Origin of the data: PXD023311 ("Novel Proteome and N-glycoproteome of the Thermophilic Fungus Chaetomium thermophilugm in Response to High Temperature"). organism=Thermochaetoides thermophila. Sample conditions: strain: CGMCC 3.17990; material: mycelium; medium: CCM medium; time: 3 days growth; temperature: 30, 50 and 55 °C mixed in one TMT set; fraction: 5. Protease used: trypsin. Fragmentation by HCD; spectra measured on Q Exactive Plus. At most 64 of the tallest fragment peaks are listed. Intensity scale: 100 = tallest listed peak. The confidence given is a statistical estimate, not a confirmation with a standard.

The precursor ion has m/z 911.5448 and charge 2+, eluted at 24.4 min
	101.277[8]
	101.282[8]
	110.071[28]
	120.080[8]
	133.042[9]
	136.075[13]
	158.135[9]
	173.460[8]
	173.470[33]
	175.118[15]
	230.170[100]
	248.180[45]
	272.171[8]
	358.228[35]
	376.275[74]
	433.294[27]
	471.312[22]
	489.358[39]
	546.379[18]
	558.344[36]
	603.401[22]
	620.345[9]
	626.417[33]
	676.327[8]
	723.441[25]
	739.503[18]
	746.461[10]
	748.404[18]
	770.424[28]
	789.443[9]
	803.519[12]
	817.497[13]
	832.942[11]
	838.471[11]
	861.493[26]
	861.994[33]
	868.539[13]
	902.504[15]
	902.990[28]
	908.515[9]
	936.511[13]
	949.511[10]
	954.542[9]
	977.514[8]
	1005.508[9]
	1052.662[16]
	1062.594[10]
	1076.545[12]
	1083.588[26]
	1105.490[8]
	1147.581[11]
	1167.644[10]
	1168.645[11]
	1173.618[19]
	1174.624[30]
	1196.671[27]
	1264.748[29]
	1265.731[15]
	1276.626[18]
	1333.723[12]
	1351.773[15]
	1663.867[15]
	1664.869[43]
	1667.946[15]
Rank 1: [TMT6plex]-QISPDAIEIHLK[TMT6plex]
Posterior probability: 99%
Molecular formula: C77[13C]8H142N18[15N]2O23 | Error: -0.8 ppm | Bond coverage: 9 of 11 | From protein: Probable aspartate--tRNA ligase, cytoplasmic (CTHT_0014660, G0S1S7) | Location: 102-113 | Order taken from the database: P4-D5, A6-I7
Annotated peaks:
| m/z | ion |
|---|---|
| 110.07 | imm. H |
| 230.17 | cleaved tag |
| 358.23 | b(1) |
| 376.28 | y(1) |
| 471.31 | b(2) |
| 489.36 | y(2) |
| 558.34 | b(3) |
| 626.42 | y(3) |
| 739.50 | y(4) |
| 770.42 | b(5) |
| 868.54 | y(5) |
| 954.54 | b(7) |
| 1052.66 | y(7) |
| 1083.59 | b(8) |
| 1196.67 | b(9) |
| 1264.75 | y(9) |
| 1333.72 | b(10) |
| 1351.77 | y(10) |